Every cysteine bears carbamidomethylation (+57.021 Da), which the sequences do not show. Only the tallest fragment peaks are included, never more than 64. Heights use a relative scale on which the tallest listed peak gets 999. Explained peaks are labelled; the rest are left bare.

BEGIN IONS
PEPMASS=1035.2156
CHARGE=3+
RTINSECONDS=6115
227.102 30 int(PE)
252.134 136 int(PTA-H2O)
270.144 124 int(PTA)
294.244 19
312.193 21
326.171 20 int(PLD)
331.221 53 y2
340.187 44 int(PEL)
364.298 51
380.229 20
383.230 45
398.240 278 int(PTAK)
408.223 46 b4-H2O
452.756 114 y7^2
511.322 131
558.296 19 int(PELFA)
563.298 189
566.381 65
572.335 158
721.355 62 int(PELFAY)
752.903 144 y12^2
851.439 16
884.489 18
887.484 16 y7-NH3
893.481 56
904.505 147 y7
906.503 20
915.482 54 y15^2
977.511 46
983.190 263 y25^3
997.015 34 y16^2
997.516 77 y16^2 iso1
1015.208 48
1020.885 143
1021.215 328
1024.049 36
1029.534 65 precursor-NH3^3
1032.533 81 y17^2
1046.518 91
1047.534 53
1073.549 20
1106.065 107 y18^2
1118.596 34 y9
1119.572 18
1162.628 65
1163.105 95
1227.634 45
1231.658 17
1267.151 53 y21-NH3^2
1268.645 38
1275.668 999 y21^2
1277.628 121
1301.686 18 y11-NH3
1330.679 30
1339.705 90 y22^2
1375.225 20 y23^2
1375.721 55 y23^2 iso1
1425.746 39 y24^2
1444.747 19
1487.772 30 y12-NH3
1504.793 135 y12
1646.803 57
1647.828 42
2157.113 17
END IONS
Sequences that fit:
#1 [+43.0058]-IPTAKPELFAYPLDWSIVDSILMERR, 0.99
PTMs: carbamylation on the N-terminus
Elemental formula: C143H223N35O40S
Precursor mass error: +1.2 ppm
Explained intensity: 61%
Protein: RNA-binding protein 25 (RBM25, P49756)
Position in protein: 745-770

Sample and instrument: Organism(s): Homo sapiens. Experimental condition: strain: U2OS; treatment: hydroxyurea; time: 24 h; extract: His10-SUMO-2 conjugate purification (denaturing). Proteolytic enzyme: trypsin. The technique used to fragment the peptides was HCD.